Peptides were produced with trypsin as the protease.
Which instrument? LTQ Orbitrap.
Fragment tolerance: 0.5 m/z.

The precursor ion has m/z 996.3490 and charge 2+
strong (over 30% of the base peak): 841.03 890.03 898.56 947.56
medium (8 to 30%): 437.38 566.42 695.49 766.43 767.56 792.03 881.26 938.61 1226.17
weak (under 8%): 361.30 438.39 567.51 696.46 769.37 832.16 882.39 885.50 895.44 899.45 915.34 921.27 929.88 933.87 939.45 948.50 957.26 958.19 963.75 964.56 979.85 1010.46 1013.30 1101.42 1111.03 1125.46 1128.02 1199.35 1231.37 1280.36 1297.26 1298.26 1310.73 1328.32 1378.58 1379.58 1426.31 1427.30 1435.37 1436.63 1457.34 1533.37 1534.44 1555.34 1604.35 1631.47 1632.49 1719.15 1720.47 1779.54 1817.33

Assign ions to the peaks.
437.38  y3 +YVR
566.42  y4 +E
766.43  y6 +AE
881.26  y7 +D
1010.46  y8 +E
1125.46  y9 +D
1631.47  y13
890.03  y14++ +F
361.30  b3 +NVF
1226.17  b10
1297.26  b11 +A
1426.31  b12 +E
1555.34  b13 +E
1817.33  b15 +YV
1533.37  y13-H3PO4
841.03  y14-H3PO4++
1779.54  y15-H3PO4
769.37  b7-H3PO4
1013.30  b9-H3PO4
1199.35  b11-H3PO4
1280.36  b11-NH3
1328.32  b12-H3PO4
1457.34  b13-H3PO4
695.49  y5 or y11-H2O++
947.56  p-H3PO4++
438.39  y3 isotope
567.51  y4 isotope
882.39  y7 isotope
1298.26  b11 isotope
1427.30  b12 isotope
1534.44  y13-H3PO4 isotope
1632.49  y13 isotope

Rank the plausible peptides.
NVFGS[+79.9663]S[+79.9663]DDEDAEEYVR, probability 0.99

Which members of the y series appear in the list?
y3, y4, y6, y7, y8, y9, y13 and y14.

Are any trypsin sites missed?
Zero.

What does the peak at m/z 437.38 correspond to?
For m/z 437.38, the assignment is y3: the last 3 residues (YVR), charge 1+.